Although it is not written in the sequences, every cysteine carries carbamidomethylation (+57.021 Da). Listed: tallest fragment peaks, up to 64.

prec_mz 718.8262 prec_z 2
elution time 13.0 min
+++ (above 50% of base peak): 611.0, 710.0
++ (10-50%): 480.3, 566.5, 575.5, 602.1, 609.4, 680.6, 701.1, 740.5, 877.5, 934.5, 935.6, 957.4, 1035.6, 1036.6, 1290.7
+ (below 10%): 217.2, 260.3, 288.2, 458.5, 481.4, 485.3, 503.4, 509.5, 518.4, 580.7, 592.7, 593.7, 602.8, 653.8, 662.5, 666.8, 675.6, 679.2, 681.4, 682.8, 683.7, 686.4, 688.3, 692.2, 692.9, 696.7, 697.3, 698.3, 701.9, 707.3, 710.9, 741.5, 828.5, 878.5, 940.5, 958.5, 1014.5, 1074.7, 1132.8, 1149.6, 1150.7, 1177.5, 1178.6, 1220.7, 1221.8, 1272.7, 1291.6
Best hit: SEANTGHMEGYLK, 99%
Modifications: none
Chemical formula: C60H93N17O22S
Intensity explained: 77%
Backbone bonds with an ion: 12 of 12
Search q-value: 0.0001
Protein match: Uncharacterized protein (Tb04.2L9.1360, Q581Q0)
Residues: 42-54
Organism: Trypanosoma brucei
Order taken from the database: none
Peak identities: 611.0 = y11 2+, 710.0 = precursor-H2O 2+, 934.5 = y8, 602.1 = y11-H2O 2+, 575.5 = y10 2+, 740.5 = y6, 935.6 = y8 iso1, 1035.6 = y9, 877.5 = y7, 480.3 = y4, 957.4 = b9, 1290.7 = b12, 609.4 = y5, 566.5 = y10-H2O 2+, 1149.6 = y10, 1177.5 = b11, 741.5 = y6 iso1, 1220.7 = y11, 1178.6 = b11 iso1, 878.5 = y7 iso1, 697.3 = b7, 675.6 = y12 2+, 1291.6 = b12 iso1, 217.2 = b2, 1150.7 = y10 iso1, 828.5 = b8, 518.4 = y9 2+, 1221.8 = y11 iso1, 958.5 = b9 iso1, 940.5 = b9-NH3, 1014.5 = b10, 503.4 = b5, 1272.7 = b12-H2O, 481.4 = y4 iso1, 485.3 = b5-H2O, 288.2 = b3

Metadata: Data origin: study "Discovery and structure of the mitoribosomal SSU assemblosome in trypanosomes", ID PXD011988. Sample origin: Trypanosoma brucei brucei TREU927. Affinity-purified small subunit assembly intermediate of the Trypanosoma brucei mitochondrial ribosome was analysed by LC-MS/MS to inventory mitoribosomal proteins and maturation factors. The inventory supported a cryo-EM structure. No comparison groups are designed. Sample details: strain: TREU927; material: affinity-purified mitoribosomal small subunit assembly intermediate. Protein digestion was performed with trypsin. Spectra from LTQ Orbitrap Elite. Low-resolution MS/MS; allow 0.5 m/z on fragment masses.